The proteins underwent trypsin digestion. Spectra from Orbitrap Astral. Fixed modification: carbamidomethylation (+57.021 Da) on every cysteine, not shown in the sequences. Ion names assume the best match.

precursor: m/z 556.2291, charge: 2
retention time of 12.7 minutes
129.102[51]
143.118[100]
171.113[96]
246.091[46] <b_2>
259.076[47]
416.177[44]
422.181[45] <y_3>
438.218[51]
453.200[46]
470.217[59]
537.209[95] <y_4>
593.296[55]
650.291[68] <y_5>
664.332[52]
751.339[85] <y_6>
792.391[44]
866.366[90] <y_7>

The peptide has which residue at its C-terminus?
Arginine [R].

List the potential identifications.
#1 MNDTIDSCR | confident, 99%